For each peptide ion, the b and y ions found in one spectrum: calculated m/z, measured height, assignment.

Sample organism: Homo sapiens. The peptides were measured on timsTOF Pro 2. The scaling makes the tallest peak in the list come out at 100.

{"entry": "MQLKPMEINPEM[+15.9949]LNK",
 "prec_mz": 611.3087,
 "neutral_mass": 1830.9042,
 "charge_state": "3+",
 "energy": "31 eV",
 "ions": {"260.106": [32, "b2"], "261.156": [22, "y2"], "373.190": [16, "b3"], "374.189": [24, "y6^2"], "429.714": [10, "b7^2"], "431.210": [37, "y7^2"], "501.285": [16, "b4"], "521.275": [29, "y4"], "543.278": [25, "b9^2"], "598.338": [11, "b5"], "650.318": [12, "y5"], "656.325": [19, "b11^2"], "666.320": [16, "y11^2"], "729.379": [18, "b6"], "730.368": [37, "y12^2"], "747.371": [100, "y6"], "786.910": [60, "y13^2"], "843.407": [15, "b14^2"], "858.421": [28, "b7"], "861.413": [22, "y7"], "971.505": [17, "b8"], "1085.548": [18, "b9"]}}

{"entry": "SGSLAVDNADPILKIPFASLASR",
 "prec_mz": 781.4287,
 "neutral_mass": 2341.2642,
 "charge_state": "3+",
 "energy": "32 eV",
 "ions": {"232.093": [33, "b3"], "333.188": [24, "y3"], "345.177": [27, "b4"], "416.214": [26, "b5"], "424.735": [100, "y8^2"], "446.272": [5, "y4"], "481.277": [42, "y9^2"], "515.282": [35, "b6"], "533.304": [27, "y5"], "601.866": [28, "y11^2"], "630.309": [5, "b7"], "691.370": [41, "b14^2"], "706.935": [49, "y13^2"], "744.352": [30, "b8"], "747.912": [62, "b15^2"], "751.410": [11, "y7"], "764.448": [34, "y14^2"], "799.967": [22, "y15^2"], "815.389": [37, "b9"], "848.462": [77, "y8"], "856.988": [46, "y16^2"], "905.491": [12, "b18^2"], "914.502": [58, "y17^2"], "930.416": [30, "b10"], "949.007": [26, "b19^2"], "961.547": [25, "y9"], "964.036": [77, "y18^2"], "999.555": [49, "y19^2"], "1089.641": [25, "y10"], "1099.613": [7, "y21^2"], "1140.553": [24, "b12"], "1253.637": [5, "b13"], "1494.816": [6, "b15"]}}

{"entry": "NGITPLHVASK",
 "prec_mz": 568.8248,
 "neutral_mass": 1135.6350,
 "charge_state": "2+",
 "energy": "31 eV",
 "ions": {"285.156": [16, "b3"], "305.182": [11, "y3"], "386.203": [27, "b4"], "404.250": [9, "y4"], "483.256": [4, "b5"], "541.309": [11, "y5"], "596.340": [4, "b6"], "654.393": [7, "y6"], "733.399": [4, "b7"], "751.446": [100, "y7"], "832.468": [3, "b8"], "852.494": [84, "y8"], "903.505": [3, "b9"], "965.578": [9, "y9"], "990.537": [6, "b10"], "1022.599": [7, "y10"]}}

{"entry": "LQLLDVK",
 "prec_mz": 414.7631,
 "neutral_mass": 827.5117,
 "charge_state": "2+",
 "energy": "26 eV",
 "ions": {"242.150": [42, "b2"], "246.181": [49, "y2"], "355.234": [46, "b3"], "361.208": [71, "y3"], "468.318": [10, "b4"], "474.292": [47, "y4"], "583.345": [26, "b5"], "587.376": [73, "y5"], "715.435": [100, "y6"]}}

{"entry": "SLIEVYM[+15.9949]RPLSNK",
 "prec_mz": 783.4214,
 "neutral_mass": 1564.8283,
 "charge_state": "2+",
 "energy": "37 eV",
 "ions": {"261.156": [66, "y2"], "314.207": [29, "b3"], "348.188": [57, "y3"], "443.250": [69, "b4"], "542.318": [100, "b5"], "558.325": [22, "y5"], "705.382": [49, "b6"], "714.426": [50, "y6"], "861.461": [10, "y7"], "1008.518": [57, "b8"], "1024.524": [43, "y8"], "1123.593": [82, "y9"], "1218.655": [24, "b10"], "1252.635": [78, "y10"]}}

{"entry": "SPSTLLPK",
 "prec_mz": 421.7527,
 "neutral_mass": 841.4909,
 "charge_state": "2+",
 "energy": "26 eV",
 "ions": {"244.166": [21, "y2"], "272.124": [8, "b3"], "357.250": [8, "y3"], "373.172": [4, "b4"], "470.334": [9, "y4"], "486.256": [4, "b5"], "571.381": [20, "y5"], "599.340": [8, "b6"], "658.413": [100, "y6"], "755.466": [8, "y7"]}}

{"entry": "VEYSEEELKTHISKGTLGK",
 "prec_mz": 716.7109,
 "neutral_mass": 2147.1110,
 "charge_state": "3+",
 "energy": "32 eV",
 "ions": {"204.134": [30, "y2"], "229.118": [23, "b2"], "392.182": [20, "b3"], "418.266": [15, "y4"], "475.287": [13, "y5"], "585.354": [19, "y11^2"], "673.317": [22, "b11^2"], "690.414": [19, "y7"], "706.417": [35, "y13^2"], "737.299": [19, "b6"], "770.938": [26, "y14^2"], "803.499": [24, "y8"], "835.460": [29, "y15^2"], "866.341": [9, "b7"], "878.976": [90, "y16^2"], "940.557": [21, "y9"], "960.507": [100, "y17^2"], "979.425": [17, "b8"], "1025.029": [23, "y18^2"], "1041.605": [10, "y10"], "1169.700": [10, "y11"]}}